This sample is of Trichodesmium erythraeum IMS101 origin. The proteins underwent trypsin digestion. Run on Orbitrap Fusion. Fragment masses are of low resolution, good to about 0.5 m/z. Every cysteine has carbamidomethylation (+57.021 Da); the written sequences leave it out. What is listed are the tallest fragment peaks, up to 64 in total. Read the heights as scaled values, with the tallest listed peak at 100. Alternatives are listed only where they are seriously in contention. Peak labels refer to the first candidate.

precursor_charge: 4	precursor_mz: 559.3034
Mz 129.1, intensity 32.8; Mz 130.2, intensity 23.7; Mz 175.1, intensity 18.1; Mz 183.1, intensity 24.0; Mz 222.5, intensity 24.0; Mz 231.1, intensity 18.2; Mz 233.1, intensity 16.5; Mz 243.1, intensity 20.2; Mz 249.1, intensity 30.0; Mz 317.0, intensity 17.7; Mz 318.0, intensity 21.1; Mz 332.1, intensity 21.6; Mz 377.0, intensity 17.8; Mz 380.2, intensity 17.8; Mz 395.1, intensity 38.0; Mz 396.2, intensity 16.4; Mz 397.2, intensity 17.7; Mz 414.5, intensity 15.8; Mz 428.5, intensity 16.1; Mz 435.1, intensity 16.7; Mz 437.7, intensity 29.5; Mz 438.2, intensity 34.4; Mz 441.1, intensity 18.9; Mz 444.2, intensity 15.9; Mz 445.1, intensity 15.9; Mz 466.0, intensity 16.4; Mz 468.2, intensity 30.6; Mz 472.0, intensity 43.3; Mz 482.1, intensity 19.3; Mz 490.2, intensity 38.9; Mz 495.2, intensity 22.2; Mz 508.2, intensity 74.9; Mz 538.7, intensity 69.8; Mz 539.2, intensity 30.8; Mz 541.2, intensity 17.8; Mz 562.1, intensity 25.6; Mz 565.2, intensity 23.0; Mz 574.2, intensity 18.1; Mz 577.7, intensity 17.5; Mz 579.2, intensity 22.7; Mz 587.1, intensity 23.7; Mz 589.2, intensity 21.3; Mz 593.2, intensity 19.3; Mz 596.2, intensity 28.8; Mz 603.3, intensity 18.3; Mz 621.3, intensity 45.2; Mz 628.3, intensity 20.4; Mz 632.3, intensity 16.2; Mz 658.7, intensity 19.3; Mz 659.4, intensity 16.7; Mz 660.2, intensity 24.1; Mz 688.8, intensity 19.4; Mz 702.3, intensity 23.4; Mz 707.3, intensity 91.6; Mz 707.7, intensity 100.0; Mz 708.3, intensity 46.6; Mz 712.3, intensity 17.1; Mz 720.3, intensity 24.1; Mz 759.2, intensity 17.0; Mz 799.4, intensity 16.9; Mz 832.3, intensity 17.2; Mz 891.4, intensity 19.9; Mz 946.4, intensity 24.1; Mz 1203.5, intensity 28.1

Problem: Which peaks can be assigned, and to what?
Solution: 589.2 (y5+); 946.4 (y8+); 1203.5 (y10+); 658.7 (y11++); 707.7 (y12++); 472.0 (y12+++); 538.7 (y14+++); 395.1 (b3+); 508.2 (b4+); 621.3 (b5+); 720.3 (b6+); 129.1 (y1-H2O+); 243.1 (y2-NH3+); 249.1 (b2-H2O+); 490.2 (b4-H2O+); 603.3 (b5-H2O+); 593.2 (y10-H2O++ or a5+)

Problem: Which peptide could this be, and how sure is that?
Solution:
1) EHQLLVTPLEKDEIEEAIK (0.99)

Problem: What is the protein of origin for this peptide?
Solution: WD-40 repeat (Tery_3869, Q10XW6), residues 442 to 460.

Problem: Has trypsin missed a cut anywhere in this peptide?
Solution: missed=1; after K11.

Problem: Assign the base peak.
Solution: You are looking at y12++ at m/z 707.7, which corresponds to the last 12 residues (PLEKDEIEEAIK), charge 2+.

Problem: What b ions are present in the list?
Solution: b3, b4, b5 and b6.